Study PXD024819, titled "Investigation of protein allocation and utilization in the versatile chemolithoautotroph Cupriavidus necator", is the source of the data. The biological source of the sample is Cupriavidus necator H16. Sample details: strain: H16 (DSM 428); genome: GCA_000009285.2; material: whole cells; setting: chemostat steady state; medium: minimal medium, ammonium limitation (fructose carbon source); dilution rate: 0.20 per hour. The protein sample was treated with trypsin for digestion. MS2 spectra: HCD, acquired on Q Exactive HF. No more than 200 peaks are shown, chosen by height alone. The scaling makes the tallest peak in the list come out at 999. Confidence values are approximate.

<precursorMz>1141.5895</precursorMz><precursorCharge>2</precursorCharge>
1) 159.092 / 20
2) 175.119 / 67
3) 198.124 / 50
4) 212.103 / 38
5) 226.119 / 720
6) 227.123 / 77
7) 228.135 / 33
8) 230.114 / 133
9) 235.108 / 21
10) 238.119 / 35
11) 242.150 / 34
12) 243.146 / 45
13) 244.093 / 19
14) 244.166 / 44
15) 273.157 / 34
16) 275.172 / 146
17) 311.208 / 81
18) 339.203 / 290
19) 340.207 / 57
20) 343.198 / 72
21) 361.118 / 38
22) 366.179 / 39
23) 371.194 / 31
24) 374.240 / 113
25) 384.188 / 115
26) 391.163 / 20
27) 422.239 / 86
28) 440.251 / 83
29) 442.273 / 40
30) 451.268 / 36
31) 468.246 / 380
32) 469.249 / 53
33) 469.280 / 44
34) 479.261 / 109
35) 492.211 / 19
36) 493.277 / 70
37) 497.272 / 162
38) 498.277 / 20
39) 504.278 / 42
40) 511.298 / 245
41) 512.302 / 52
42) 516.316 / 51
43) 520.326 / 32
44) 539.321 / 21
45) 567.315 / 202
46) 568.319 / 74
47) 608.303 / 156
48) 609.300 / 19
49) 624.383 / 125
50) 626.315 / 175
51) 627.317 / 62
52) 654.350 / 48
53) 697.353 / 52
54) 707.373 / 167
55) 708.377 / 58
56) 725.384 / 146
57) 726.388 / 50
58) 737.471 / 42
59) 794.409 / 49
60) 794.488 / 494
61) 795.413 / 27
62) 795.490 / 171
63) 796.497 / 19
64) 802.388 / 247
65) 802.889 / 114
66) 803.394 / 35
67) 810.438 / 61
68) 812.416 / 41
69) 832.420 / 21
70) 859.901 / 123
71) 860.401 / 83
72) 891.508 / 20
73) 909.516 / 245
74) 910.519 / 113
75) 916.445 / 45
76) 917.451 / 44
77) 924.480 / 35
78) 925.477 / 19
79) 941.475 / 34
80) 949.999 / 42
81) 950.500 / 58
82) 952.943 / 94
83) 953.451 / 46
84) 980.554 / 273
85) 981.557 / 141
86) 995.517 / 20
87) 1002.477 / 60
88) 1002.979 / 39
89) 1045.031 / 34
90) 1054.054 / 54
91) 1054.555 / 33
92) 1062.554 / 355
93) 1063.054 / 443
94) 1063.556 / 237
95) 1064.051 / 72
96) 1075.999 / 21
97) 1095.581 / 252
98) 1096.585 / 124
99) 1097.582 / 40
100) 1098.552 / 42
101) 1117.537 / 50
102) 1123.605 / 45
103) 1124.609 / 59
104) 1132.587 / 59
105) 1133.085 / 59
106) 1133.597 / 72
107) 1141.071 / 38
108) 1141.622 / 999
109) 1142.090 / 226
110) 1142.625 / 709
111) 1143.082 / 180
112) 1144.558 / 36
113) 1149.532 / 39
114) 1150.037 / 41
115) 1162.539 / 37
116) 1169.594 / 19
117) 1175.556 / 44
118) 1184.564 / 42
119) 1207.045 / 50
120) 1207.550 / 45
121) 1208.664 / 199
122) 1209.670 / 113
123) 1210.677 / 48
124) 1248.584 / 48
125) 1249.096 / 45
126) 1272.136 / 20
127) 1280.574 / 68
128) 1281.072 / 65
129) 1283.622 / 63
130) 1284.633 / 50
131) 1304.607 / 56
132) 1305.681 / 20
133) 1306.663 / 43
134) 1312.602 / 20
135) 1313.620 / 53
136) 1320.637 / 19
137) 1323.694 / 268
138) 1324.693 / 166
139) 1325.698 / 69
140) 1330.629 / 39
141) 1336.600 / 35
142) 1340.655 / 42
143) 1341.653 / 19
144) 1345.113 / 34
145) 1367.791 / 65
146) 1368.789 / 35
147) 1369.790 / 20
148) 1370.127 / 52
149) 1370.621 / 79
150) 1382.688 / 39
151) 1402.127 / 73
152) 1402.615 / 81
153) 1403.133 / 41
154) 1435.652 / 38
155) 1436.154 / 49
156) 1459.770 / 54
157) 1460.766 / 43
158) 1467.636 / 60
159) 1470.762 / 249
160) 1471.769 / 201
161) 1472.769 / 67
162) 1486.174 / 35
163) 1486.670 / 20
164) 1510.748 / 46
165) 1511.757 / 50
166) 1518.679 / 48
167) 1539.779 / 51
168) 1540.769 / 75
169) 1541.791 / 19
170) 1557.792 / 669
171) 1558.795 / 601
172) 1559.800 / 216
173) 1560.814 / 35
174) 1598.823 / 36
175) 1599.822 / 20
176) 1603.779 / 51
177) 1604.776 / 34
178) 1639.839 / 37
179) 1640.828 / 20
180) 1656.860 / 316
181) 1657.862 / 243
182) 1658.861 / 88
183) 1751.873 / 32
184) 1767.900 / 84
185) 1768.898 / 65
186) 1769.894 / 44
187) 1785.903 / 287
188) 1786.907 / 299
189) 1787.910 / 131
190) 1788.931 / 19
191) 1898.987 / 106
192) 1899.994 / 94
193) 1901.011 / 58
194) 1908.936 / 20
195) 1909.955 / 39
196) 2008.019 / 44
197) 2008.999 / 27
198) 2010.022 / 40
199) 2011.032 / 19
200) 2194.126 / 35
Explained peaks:
- y3 +GAK, 275.172
- y4 +V, 374.240
- y5 +H, 511.298
- y6 +L, 624.383
- y7 +I, 737.471
- y8 +G, 794.488
- y9 +N(+0.98), 909.516
- y10 +A, 980.554
- y11 +D, 1095.581
- y12 +I, 1208.664
- y13 +D, 1323.694
- y14 +F, 1470.762
- y15 +S, 1557.792
- y16 +V, 1656.860
- y17 +E, 1785.903
- y18 +I, 1898.987
- y18^2, 949.999
- y20^2 +PQ, 1062.554
- b4, 384.188
- b5 +I, 497.272
- b6 +E, 626.315
- b7 +V, 725.384
- b8 +S, 812.416
- b18, 1908.936
- b19 +V, 2008.019
- y13-18, 1305.681
- y13-17, 1306.663
- y15-18, 1539.779
- y15-17, 1540.769
- y16-17, 1639.839
- y17-18, 1767.900
- y19-17, 2010.022
- b3-18, 238.119
- b4-18, 366.179
- b5-18, 479.261
- b6-18, 608.303
- b7-18, 707.373
- b8-18, 794.409
- b9-18, 941.475
- b11-18, 1169.594
- a3, 228.135
- a5, 469.280
- precursor-18^2, 1132.587
- internal-PQ-28, 198.124
- internal-PQ, 226.119
- internal-SF, 235.108
- internal-QI, 242.150
- internal-AN(+0.98)G, 244.093
- internal-PQI, 339.203
- internal-QIE, 371.194
- internal-TPQI, 440.251
- internal-PQIE, 468.246
- internal-PQIEV, 567.315
- internal-PQIEVS, 654.350
- internal-PQ isotope, 227.123
- internal-PQI isotope, 340.207
- internal-PQIE isotope, 469.249
- b5 isotope, 498.277
- y5 isotope, 512.302
- internal-PQIEV isotope, 568.319
- b6-18 isotope, 609.300
- b6 isotope, 627.317
- b7-18 isotope, 708.377
- b7 isotope, 726.388
- b8-18 isotope, 795.413
- y8 isotope, 795.490
- y8 2nd isotope, 796.497
- y9 isotope, 910.519
- y18^2 isotope, 950.500
- y10 isotope, 981.557
- y20^2 isotope, 1063.054
- y20^2 2nd isotope, 1063.556
- y20^2 3rd isotope, 1064.051
- y11 isotope, 1096.585
- y11 2nd isotope, 1097.582
- precursor-18^2 isotope, 1133.085
- y12 isotope, 1209.670
- y12 2nd isotope, 1210.677
- y13 isotope, 1324.693
- y13 2nd isotope, 1325.698
- y14 isotope, 1471.769
- y14 2nd isotope, 1472.769
- y15 isotope, 1558.795
- y15 2nd isotope, 1559.800
- y15 3rd isotope, 1560.814
- y16 isotope, 1657.862
- y16 2nd isotope, 1658.861
- y17-18 isotope, 1768.898
- y17-18 2nd isotope, 1769.894
- y17 isotope, 1786.907
- y17 2nd isotope, 1787.910
- y18 isotope, 1899.994
- y18 2nd isotope, 1901.011
- b18 isotope, 1909.955
- y19-17 isotope, 2011.032
First choice: GTPQIEVSFDIDAN(+0.98)GILHVGAK
Reliability: high, 99%
PTMs: deamidation on N14; Explained intensity: 65%; Backbone bonds with an ion: 17 of 21; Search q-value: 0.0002; Protein: Chaperone protein DnaK (dnaK, Q0K757); Observed mass: 2281.164 Da